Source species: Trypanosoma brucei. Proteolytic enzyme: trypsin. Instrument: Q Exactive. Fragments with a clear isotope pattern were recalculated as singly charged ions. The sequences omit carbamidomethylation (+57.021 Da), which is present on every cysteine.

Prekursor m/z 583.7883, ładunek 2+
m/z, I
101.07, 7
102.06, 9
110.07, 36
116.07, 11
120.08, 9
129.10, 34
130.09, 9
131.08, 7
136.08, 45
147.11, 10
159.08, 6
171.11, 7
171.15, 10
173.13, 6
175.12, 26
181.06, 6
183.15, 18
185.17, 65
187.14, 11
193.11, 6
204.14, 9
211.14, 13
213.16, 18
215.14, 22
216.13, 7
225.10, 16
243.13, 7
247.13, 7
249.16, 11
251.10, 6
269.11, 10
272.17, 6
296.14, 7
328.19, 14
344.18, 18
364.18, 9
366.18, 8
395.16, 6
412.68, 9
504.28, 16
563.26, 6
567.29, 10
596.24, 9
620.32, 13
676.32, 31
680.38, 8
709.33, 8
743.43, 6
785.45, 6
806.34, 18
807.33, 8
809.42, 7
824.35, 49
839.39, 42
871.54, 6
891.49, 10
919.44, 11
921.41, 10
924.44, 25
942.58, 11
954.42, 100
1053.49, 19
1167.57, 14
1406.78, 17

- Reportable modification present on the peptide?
  Modifications to report: none.

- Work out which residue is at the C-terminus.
  R, that is, arginine.

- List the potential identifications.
  LVDYGDEVTR (confidence 99%)

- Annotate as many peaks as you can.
  Imm-E 102.06 | Imm-Y 136.08 | y1 175.12 | a2 185.17 | b2 213.16 | b3 328.19 | y4 504.28 | y6 676.32 | y7 839.39 | y8 954.42 | y9 1053.49